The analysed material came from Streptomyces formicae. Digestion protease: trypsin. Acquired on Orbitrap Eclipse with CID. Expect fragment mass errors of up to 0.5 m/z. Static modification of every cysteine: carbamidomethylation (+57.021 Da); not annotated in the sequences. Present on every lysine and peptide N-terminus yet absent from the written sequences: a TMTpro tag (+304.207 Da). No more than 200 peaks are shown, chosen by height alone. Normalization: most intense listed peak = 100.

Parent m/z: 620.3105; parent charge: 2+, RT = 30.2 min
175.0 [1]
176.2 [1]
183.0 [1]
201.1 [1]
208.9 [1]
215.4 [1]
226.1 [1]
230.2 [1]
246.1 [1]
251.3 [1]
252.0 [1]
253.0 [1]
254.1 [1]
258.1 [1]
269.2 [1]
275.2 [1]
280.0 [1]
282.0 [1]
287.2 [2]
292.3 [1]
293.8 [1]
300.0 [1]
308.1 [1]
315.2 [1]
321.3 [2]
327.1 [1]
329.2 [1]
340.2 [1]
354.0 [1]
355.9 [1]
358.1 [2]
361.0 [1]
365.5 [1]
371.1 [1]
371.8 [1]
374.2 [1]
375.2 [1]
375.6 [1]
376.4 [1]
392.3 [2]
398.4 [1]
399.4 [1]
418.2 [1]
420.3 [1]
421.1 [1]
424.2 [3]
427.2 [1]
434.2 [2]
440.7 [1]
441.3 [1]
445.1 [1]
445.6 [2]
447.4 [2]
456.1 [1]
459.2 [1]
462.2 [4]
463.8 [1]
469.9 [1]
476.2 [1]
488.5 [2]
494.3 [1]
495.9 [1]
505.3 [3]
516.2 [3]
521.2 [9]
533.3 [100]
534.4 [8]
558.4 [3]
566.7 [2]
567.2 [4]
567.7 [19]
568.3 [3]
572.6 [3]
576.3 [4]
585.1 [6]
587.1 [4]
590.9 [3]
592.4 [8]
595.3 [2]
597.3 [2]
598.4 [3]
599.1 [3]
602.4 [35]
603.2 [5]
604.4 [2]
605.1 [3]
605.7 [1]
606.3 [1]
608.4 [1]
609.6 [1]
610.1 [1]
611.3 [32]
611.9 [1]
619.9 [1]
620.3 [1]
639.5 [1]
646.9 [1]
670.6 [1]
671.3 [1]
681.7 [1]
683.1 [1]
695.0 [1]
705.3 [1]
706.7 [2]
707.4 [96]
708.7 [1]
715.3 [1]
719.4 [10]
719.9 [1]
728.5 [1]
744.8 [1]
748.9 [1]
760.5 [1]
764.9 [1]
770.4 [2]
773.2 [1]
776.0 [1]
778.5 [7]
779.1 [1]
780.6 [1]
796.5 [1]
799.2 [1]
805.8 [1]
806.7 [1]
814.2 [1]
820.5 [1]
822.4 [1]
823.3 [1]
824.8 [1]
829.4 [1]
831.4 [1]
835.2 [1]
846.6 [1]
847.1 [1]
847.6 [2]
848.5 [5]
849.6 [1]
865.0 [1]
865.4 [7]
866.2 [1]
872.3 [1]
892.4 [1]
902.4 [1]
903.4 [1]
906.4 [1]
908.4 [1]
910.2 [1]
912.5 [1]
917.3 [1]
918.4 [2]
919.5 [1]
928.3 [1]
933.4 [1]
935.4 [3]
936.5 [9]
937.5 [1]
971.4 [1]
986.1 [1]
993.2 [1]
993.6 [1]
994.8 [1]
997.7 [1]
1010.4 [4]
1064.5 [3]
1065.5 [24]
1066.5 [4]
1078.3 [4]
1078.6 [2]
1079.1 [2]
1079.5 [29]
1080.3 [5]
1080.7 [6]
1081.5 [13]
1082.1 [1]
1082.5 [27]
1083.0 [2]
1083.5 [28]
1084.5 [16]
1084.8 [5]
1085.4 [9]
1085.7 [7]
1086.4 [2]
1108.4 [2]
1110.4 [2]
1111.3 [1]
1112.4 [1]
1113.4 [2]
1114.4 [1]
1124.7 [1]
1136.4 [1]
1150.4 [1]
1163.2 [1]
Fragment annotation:
* 533.3 = y5
* 707.4 = b4
* 611.3 = prec-18(2+)
* 1065.5 = b8
* 719.4 = y7
* 936.5 = b7
* 521.2 = b2
* 592.4 = b3
* 534.4 = y5 iso1
* 865.4 = b6
* 778.5 = b5
* 462.2 = y4
* 1066.5 = b8 iso1
* 937.5 = b7 iso1
* 866.2 = b6 iso1
Sequence: SEADASAER
Confidence: 99%
Competing matches: n/a
Modified residues: only the fixed ones
Elemental formula: C43[13C]7H83N13[15N]2O21
Calculated monoisotopic mass: 1238.6063 Da
Error: +0.1 ppm
Matched intensity: 44%
Protein: ATP synthase epsilon chain (atpC, A0A291QFD2)
Measured neutral mass: 1238.606 Da
Residues the ladder does not order: S1-E2